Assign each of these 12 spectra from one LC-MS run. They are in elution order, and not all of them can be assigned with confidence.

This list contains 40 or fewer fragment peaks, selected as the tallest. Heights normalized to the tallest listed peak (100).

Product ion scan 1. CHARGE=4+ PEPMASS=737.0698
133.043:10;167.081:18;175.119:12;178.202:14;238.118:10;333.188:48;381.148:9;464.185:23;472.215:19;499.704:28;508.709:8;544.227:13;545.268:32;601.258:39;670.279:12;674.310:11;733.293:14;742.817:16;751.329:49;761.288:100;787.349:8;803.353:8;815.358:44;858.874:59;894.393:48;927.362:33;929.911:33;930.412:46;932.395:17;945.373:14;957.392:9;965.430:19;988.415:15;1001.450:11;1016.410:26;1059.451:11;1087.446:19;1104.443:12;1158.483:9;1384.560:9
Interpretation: RAEDEC[Carbamidomethyl]PSAAAASGAPGSRGDEEEPDSAR
Confidence in the match: 0.99
Competing matches: n/a
Protein: PRKC apoptosis WT1 regulator protein (Pawr, Q925B0)
Location: 99-127
Taxon: Mus musculus
Observed mass: 2944.250 Da
Fragment ions: 175.119 is y_1 | 333.188 is y_3 | 545.268 is y_5 | 674.310 is y_6 | 803.353 is y_7 | 932.395 is y_8 | 1104.443 is y_10 | 751.329 is y_14^2 | 815.358 is y_16^2 | 858.874 is y_17^2 | 894.393 is y_18^2 | 929.911 is y_19^2 | 965.430 is y_20^2 | 472.215 is b_4 | 601.258 is b_5 | 761.288 is b_6 | 381.148 is b_6^2 | 945.373 is b_8 | 1016.410 is b_9 | 508.709 is b_9^2 | 1087.446 is b_10 | 544.227 is b_10^2 | 1158.483 is b_11 | 742.817 is y_14-NH3^2 | 927.362 is b_8-H2O | 464.185 is b_8-H2O^2 | 499.704 is b_9-H2O^2 | 733.293 is a_6 | 988.415 is a_9 | 1059.451 is a_10 | 133.043 is immonium C(cam) | 930.412 is y_19^2 13C

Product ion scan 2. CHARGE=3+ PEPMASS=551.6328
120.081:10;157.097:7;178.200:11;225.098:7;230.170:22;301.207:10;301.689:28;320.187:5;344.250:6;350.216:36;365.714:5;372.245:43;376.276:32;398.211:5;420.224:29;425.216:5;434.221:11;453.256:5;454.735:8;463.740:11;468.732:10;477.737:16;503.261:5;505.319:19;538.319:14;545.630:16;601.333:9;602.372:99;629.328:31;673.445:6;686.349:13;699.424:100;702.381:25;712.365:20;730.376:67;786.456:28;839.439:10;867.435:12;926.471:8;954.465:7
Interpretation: [TMT6plex]-AAPC[Carbamidomethyl]THSPPEK[TMT6plex]
Confidence in the match: 0.99
Competing matches: n/a
Protein: Selenocysteine insertion sequence-binding protein 2-like (Secisbp2l, Q6A098)
Location: 891-901
Taxon: Mus musculus
Observed mass: 1651.877 Da
Fragment ions: 376.276 is y_1 | 505.319 is y_2 | 602.372 is y_3 | 301.689 is y_3^2 | 699.424 is y_4 | 350.216 is y_4^2 | 786.456 is y_5 | 301.207 is b_1 | 372.245 is b_2 | 629.328 is b_4 | 730.376 is b_5 | 867.435 is b_6 | 434.221 is b_6^2 | 954.465 is b_7 | 477.737 is b_7^2 | 453.256 is y_6-H2O^2 | 712.365 is b_5-H2O | 425.216 is b_6-H2O^2 | 468.732 is b_7-H2O^2 | 344.250 is a_2 | 601.333 is a_4 | 702.381 is a_5 | 839.439 is a_6 | 926.471 is a_7 | 545.630 is precursor-H2O^3 | 225.098 is HS internal | 230.170 is cleaved tag

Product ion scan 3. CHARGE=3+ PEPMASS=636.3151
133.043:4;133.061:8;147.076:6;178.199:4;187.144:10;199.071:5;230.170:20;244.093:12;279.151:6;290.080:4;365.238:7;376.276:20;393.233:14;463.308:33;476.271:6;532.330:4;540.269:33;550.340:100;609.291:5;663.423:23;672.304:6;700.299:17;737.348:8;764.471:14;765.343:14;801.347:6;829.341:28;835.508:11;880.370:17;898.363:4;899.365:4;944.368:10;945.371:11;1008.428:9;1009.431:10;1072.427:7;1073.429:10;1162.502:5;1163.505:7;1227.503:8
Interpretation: [TMT6plex]-YM[Oxidation]C[Carbamidomethyl]EN[Deamidated]QATISSK[TMT6plex]
Confidence in the match: 0.98
Competing matches: n/a
Protein: Albumin (Alb, P07724)
Location: 287-298
Taxon: Mus musculus
Observed mass: 1905.923 Da
Fragment ions: 376.276 is y_1 | 463.308 is y_2 | 550.340 is y_3 | 663.423 is y_4 | 764.471 is y_5 | 835.508 is y_6 | 393.233 is b_1 | 540.269 is b_2 | 700.299 is b_3 | 829.341 is b_4 | 944.368 is b_5 | 1072.427 is b_6 | 532.330 is y_3-H2O | 476.271 is b_2-CH4SO | 765.343 is b_4-CH4SO | 880.370 is b_5-CH4SO | 1008.428 is b_6-CH4SO | 365.238 is a_1 | 672.304 is a_3 | 801.347 is a_4 | 244.093 is N[Deamidated]Q internal | 290.080 is C[Carbamidomethyl]E internal | 133.043 is immonium C(cam) | 230.170 is cleaved tag | 945.371 is b_5 13C | 1009.431 is b_6-CH4SO 13C

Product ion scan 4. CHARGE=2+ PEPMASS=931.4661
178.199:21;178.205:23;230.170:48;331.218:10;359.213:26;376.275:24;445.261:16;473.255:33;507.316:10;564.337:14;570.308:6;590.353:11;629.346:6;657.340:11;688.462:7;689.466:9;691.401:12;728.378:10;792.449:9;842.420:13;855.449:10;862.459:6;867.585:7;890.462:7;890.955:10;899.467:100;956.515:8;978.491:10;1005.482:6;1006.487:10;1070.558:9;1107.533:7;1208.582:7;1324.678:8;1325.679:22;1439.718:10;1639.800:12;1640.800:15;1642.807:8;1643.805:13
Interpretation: [TMT6plex]-ENPSANYTTM[Oxidation]MK[TMT6plex] selected as M+1
Confidence in the match: 0.95
Competing matches: n/a
Protein: Sulfotransferase 1 family member D1 (Sult1d1, Q3UZZ6)
Location: 234-245
Taxon: Mus musculus
Observed mass: 1860.918 Da (M+1 peak)
Fragment ions: 376.275 is y_1 | 507.316 is y_2 | 359.213 is b_1 | 473.255 is b_2 | 570.308 is b_3 | 657.340 is b_4 | 728.378 is b_5 | 842.420 is b_6 | 1005.482 is b_7 | 590.353 is y_3-CH4SO | 691.401 is y_4-CH4SO | 792.449 is y_5-CH4SO | 1324.678 is y_10-CH4SO | 331.218 is a_1 | 445.261 is a_2 | 629.346 is a_4 | 230.170 is cleaved tag | 1006.487 is b_7 13C | 1325.679 is y_10-CH4SO 13C

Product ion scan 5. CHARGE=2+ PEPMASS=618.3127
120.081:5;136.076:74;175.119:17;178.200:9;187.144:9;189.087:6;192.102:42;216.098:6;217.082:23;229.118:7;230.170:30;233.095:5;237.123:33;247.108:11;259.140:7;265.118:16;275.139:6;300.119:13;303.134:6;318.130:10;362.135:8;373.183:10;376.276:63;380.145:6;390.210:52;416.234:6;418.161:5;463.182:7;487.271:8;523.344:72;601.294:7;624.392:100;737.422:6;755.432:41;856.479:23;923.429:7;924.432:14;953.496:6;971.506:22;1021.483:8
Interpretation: YTDTMTFK[TMT6plex]
Confidence in the match: 0.99
Competing matches: n/a
Observed mass: 1234.611 Da
Fragment ions: 376.276 is y_1 | 523.344 is y_2 | 624.392 is y_3 | 755.432 is y_4 | 856.479 is y_5 | 971.506 is y_6 | 265.118 is b_2 | 380.145 is b_3 | 737.422 is y_4-H2O | 953.496 is y_6-H2O | 247.108 is b_2-H2O | 362.135 is b_3-H2O | 463.182 is b_4-H2O | 237.123 is a_2 | 189.087 is TD-CO internal | 217.082 is TD internal | 233.095 is TM internal | 300.119 is TDT-H2O internal | 318.130 is TDT internal | 120.081 is immonium F | 136.076 is immonium Y | 230.170 is cleaved tag

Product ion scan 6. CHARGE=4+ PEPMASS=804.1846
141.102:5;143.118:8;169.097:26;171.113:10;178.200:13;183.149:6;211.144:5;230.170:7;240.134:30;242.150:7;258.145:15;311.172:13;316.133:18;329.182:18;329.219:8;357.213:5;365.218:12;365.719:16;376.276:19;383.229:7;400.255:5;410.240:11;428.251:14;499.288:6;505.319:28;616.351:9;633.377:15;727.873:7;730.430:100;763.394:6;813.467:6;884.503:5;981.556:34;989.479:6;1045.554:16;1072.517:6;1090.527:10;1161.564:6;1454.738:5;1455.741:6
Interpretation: VSAVAVAPTSVHSSVGHTPIATVPAM[Oxidation]PQEK[TMT6plex]
Confidence in the match: 0.80
Competing matches: VSAVAVAPTSVHSSVGHTPIATVP[Oxidation]AMPQEK[TMT6plex] (confidence 0.05)
Protein: Ribosome-binding protein 1 (Rrbp1, Q99PL5)
Location: 102-131
Taxon: Mus musculus
Observed mass: 3212.709 Da
Fragment ions (first sequence): 376.276 is y_1 | 505.319 is y_2 | 633.377 is y_3 | 730.430 is y_4 | 365.719 is y_4^2 | 1045.554 is y_7 | 258.145 is b_3 | 357.213 is b_4 | 428.251 is b_5 | 616.351 is y_3-NH3 | 813.467 is y_5-CH4SO | 884.503 is y_6-CH4SO | 981.556 is y_7-CH4SO | 169.097 is b_2-H2O | 240.134 is b_3-H2O | 410.240 is b_5-H2O | 329.219 is a_4 | 400.255 is a_5 | 143.118 is AV-CO internal | 171.113 is AV internal | 183.149 is PI-CO internal | 211.144 is PI internal | 242.150 is AVA internal | 316.133 is PAM[Oxidation] internal | 329.182 is SAVA internal | 383.229 is TPIA internal | 230.170 is cleaved tag

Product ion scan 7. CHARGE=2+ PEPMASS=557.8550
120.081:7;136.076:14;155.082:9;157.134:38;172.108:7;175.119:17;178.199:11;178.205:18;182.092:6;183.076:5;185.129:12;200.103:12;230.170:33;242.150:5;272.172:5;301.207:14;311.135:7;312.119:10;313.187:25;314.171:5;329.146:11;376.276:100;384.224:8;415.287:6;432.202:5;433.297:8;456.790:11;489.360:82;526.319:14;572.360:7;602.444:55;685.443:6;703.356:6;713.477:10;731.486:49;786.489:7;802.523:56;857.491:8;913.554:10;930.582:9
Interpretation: AIQAELLK[TMT6plex]
Confidence in the match: 0.99
Competing matches: n/a
Protein: Peptidyl-prolyl cis-trans isomerase D (Ppid, Q9CR16)
Location: 342-349
Taxon: Mus musculus
Observed mass: 1113.695 Da
Fragment ions: 376.276 is y_1 | 489.360 is y_2 | 602.444 is y_3 | 731.486 is y_4 | 802.523 is y_5 | 930.582 is y_6 | 185.129 is b_2 | 313.187 is b_3 | 384.224 is b_4 | 713.477 is y_4-H2O | 913.554 is y_6-NH3 | 456.790 is y_6-H2O^2 | 157.134 is a_2 | 172.108 is QA-CO internal | 200.103 is QA internal | 242.150 is IQ internal | 311.135 is QAE-H2O internal | 314.171 is AEL internal | 329.146 is QAE internal | 230.170 is cleaved tag

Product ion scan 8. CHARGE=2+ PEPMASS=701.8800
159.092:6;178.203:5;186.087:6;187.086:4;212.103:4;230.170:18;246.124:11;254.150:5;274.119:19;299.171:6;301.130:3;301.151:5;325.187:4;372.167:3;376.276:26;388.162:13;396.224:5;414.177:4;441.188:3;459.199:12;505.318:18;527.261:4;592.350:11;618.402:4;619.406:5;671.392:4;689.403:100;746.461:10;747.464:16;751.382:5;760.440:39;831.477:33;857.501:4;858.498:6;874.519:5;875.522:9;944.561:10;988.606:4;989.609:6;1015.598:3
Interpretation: SWNALAAPSEK[TMT6plex]
Confidence in the match: 0.99
Competing matches: n/a
Protein: Cytoplasmic aconitate hydratase (Aco1, P28271)
Location: 622-632
Taxon: Mus musculus
Observed mass: 1401.745 Da
Fragment ions: 376.276 is y_1 | 505.318 is y_2 | 592.350 is y_3 | 689.403 is y_4 | 760.440 is y_5 | 831.477 is y_6 | 944.561 is y_7 | 1015.598 is y_8 | 274.119 is b_2 | 388.162 is b_3 | 459.199 is b_4 | 671.392 is y_4-H2O | 441.188 is b_4-H2O | 246.124 is a_2 | 186.087 is NA internal | 299.171 is NAL internal | 301.130 is WN internal | 372.167 is WNA internal | 159.092 is immonium W | 230.170 is cleaved tag

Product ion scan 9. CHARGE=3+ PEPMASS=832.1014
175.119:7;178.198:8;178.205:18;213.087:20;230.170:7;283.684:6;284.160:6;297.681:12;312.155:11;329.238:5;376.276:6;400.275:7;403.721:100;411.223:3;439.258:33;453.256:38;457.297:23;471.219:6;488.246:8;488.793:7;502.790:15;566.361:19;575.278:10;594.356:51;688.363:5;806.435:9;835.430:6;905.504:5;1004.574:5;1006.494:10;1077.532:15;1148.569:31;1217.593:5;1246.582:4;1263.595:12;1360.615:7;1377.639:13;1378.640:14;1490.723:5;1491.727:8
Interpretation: [TMT6plex]-VAGHPDVVINN[Deamidated]AAGNFISPSER
Confidence in the match: 0.98
Competing matches: n/a
Protein: 2,4-dienoyl-CoA reductase [(3E)-enoyl-CoA-producing], mitochondrial (Decr1, Q9CQ62)
Location: 134-155
Taxon: Mus musculus
Observed mass: 2493.282 Da
Fragment ions: 175.119 is y_1 | 488.246 is y_4 | 575.278 is y_5 | 688.363 is y_6 | 835.430 is y_7 | 1006.494 is y_9 | 1077.532 is y_10 | 1148.569 is y_11 | 1263.595 is y_12 | 1377.639 is y_13 | 1490.723 is y_14 | 329.238 is b_1 | 400.275 is b_2 | 457.297 is b_3 | 594.356 is b_4 | 297.681 is b_4^2 | 806.435 is b_6 | 403.721 is b_6^2 | 905.504 is b_7 | 453.256 is b_7^2 | 1004.574 is b_8 | 502.790 is b_8^2 | 471.219 is y_4-NH3 | 1360.615 is y_13-NH3 | 566.361 is a_4 | 213.087 is PD internal | 312.155 is PDV internal | 411.223 is PDVV internal | 230.170 is cleaved tag | 1378.640 is y_13 13C | 1491.727 is y_14 13C

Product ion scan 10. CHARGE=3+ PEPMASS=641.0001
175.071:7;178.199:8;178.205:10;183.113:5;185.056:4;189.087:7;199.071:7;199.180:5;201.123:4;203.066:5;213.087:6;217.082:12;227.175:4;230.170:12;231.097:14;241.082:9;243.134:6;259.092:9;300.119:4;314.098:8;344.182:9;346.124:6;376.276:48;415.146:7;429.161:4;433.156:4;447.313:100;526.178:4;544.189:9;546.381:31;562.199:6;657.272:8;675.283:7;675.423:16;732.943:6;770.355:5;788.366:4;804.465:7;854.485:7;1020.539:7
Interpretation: DSETELLLSEEEVAK[TMT6plex]
Confidence in the match: 0.99
Competing matches: n/a
Protein: Phosphopantothenate--cysteine ligase (Ppcs, Q8VDG5)
Location: 273-287
Taxon: Mus musculus
Observed mass: 1919.978 Da
Fragment ions: 376.276 is y_1 | 447.313 is y_2 | 546.381 is y_3 | 675.423 is y_4 | 804.465 is y_5 | 1020.539 is y_7 | 203.066 is b_2 | 433.156 is b_4 | 562.199 is b_5 | 675.283 is b_6 | 788.366 is b_7 | 185.056 is b_2-H2O | 314.098 is b_3-H2O | 415.146 is b_4-H2O | 544.189 is b_5-H2O | 657.272 is b_6-H2O | 770.355 is b_7-H2O | 175.071 is a_2 | 183.113 is LS-H2O internal | 189.087 is SE-CO internal | 199.071 is SE-H2O internal | 199.180 is LL-CO internal | 201.123 is LS internal | 213.087 is ET-H2O internal | 217.082 is SE internal | 227.175 is LL internal | 231.097 is ET internal | 241.082 is EE-H2O internal | 243.134 is EL internal | 259.092 is EE internal | 344.182 is TEL internal | 346.124 is SEE internal | 230.170 is cleaved tag

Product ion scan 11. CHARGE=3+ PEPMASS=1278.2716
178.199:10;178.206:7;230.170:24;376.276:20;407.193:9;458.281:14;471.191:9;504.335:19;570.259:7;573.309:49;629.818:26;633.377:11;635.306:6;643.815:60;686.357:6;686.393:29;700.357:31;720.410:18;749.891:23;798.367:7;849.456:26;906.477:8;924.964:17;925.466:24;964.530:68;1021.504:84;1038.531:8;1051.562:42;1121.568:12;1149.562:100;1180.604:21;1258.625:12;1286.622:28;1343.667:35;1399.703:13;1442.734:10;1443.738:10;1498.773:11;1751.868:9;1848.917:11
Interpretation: [TMT6plex]-IDDIYGDQHLVC[Carbamidomethyl]TC[Carbamidomethyl]PPM[Oxidation]EVYESPFSEQK[TMT6plex] selected as M+1
Confidence in the match: 0.90
Competing matches: n/a
Protein: Glycine dehydrogenase (decarboxylating), mitochondrial (Gldc, Q91W43)
Location: 994-1021
Taxon: Mus musculus
Observed mass: 3831.793 Da (M+1 peak)
Fragment ions: 376.276 is y_1 | 504.335 is y_2 | 633.377 is y_3 | 720.410 is y_4 | 964.530 is y_6 | 1051.562 is y_7 | 1180.604 is y_8 | 1343.667 is y_9 | 1442.734 is y_10 | 458.281 is b_2 | 573.309 is b_3 | 686.393 is b_4 | 849.456 is b_5 | 906.477 is b_6 | 1021.504 is b_7 | 1149.562 is b_8 | 1286.622 is b_9 | 643.815 is b_9^2 | 1399.703 is b_10 | 700.357 is b_10^2 | 1498.773 is b_11 | 749.891 is b_11^2 | 1751.868 is y_13-CH4SO | 1848.917 is y_14-CH4SO | 635.306 is b_9-NH3^2 | 1121.568 is a_8 | 1258.625 is a_9 | 471.191 is PPM[Oxidation]E internal | 570.259 is PPM[Oxidation]EV internal | 230.170 is cleaved tag | 1443.738 is y_10 13C

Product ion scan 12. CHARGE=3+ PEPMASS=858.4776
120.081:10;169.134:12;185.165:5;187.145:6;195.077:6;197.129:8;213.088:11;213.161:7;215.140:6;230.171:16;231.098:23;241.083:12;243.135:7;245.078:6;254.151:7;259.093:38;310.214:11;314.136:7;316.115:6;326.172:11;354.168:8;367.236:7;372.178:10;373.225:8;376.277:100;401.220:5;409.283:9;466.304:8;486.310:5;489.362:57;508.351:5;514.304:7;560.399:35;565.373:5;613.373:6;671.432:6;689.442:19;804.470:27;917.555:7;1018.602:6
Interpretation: EEIFGPVLVVLETETLDEAIK[TMT6plex]
Confidence in the match: 0.90
Competing matches: n/a
Protein: Methylmalonate-semialdehyde/malonate-semialdehyde dehydrogenase [acylating], mitochondrial (Aldh6a1, Q9EQ20)
Location: 416-436
Taxon: Mus musculus
Observed mass: 2572.411 Da
Fragment ions: 376.277 is y_1 | 489.362 is y_2 | 560.399 is y_3 | 689.442 is y_4 | 804.470 is y_5 | 917.555 is y_6 | 1018.602 is y_7 | 259.093 is b_2 | 372.178 is b_3 | 671.432 is y_4-H2O | 241.083 is b_2-H2O | 354.168 is b_3-H2O | 231.098 is a_2 | 169.134 is PV-CO internal | 185.165 is VL-CO internal | 187.145 is TL-CO internal | 197.129 is PV internal | 213.161 is VL internal | 215.140 is TL internal | 243.135 is EI internal | 245.078 is DE internal | 254.151 is GPV internal | 310.214 is PVL internal | 316.115 is DEA internal | 367.236 is GPVL internal | 401.220 is FGPV internal | 409.283 is PVLV internal | 508.351 is PVLVV internal | 120.081 is immonium F | 230.171 is cleaved tag

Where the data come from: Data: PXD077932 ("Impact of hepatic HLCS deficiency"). The biological material was derived from Mus musculus. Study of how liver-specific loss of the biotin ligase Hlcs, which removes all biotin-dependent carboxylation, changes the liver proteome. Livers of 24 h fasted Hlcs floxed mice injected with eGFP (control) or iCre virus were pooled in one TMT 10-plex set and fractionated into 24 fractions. Sample conditions: run type: fraction series; material: liver; genotype: Hlcs floxed; time: 24 h fasted; tmt mix: eGFP-injected control and iCre-injected Hlcs liver knockout; fraction: 15. The protein sample was treated with trypsin for digestion. Fragmentation by HCD; spectra measured on Orbitrap Fusion Lumos.